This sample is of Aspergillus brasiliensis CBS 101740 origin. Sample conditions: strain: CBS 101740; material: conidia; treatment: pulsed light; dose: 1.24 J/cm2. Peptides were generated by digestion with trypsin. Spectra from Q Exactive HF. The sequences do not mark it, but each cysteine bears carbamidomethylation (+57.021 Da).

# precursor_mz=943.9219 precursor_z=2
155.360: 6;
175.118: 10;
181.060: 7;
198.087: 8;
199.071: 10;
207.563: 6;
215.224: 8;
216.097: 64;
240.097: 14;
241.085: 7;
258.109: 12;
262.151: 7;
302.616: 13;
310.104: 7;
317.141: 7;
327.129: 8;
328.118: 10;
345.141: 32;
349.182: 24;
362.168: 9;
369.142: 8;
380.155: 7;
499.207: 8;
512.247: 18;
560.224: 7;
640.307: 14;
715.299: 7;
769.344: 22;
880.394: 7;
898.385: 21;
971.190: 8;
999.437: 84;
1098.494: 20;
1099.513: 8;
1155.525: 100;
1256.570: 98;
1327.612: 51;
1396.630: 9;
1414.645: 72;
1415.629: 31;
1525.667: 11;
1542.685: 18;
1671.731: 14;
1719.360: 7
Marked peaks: 175.12 -> y1 +R | 262.15 -> y2 +S | 349.18 -> y3 +S | 512.25 -> y4 +Y | 640.31 -> y5 +Q | 769.34 -> y6 +E | 898.39 -> y7 +E | 999.44 -> y8 +T | 1098.49 -> y9 +V | 1155.53 -> y10 +G | 1256.57 -> y11 +T | 1327.61 -> y12 +A | 1414.65 -> y13 +S | 1542.69 -> y14 +Q | 1671.73 -> y15 +E | 216.10 -> b2 +SQ | 345.14 -> b3 +E | 560.22 -> b5 +QS | 1396.63 -> y13-H2O | 1525.67 -> y14-NH3 | 198.09 -> b2-H2O | 199.07 -> b2-NH3 | 327.13 -> b3-H2O | 328.12 -> b3-NH3 | 715.30 -> b7-NH3 | 317.14 -> a3 | 240.10 -> int. QE-H2O | 258.11 -> int. QE
Assignment: SQEQSATGVTEEQYSSR
How sure: very strong, 99%
PTMs: none
Calculated monoisotopic mass: 1885.8290 Da
Precursor mass error: +0.1 ppm
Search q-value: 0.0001
Protein's organism: Aspergillus brasiliensis